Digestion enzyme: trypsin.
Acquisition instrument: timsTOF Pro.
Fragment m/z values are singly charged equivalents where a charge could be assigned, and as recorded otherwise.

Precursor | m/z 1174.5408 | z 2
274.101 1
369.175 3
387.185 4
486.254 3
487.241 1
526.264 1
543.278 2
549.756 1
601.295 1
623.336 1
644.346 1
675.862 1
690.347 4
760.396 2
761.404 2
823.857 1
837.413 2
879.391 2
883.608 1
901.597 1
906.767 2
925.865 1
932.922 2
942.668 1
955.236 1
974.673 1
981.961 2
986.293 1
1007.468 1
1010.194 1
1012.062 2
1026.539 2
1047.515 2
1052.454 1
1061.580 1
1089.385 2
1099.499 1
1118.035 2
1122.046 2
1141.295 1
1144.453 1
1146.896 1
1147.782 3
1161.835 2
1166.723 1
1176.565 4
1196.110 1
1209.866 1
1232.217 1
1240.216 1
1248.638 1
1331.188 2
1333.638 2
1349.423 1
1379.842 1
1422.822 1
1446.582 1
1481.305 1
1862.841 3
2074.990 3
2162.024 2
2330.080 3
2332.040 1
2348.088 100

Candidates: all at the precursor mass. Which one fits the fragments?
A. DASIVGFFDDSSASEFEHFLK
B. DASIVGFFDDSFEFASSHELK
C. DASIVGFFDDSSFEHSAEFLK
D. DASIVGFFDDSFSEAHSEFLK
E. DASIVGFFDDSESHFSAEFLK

The answer is D. The matched b and y ions number 9 for A, 10 for B, 9 for C, 12 for D and 9 for E.

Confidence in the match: 0.99
Marked peaks: y5 (623.336); y6 (760.396); y9 (1047.515); y16 (1862.841); y18 (2074.990); y19 (2162.024); b3 (274.101); b4 (387.185); b5 (486.254); b6 (543.278); b7 (690.347); b8 (837.413); y10-18 (1176.565); b4-18 (369.175)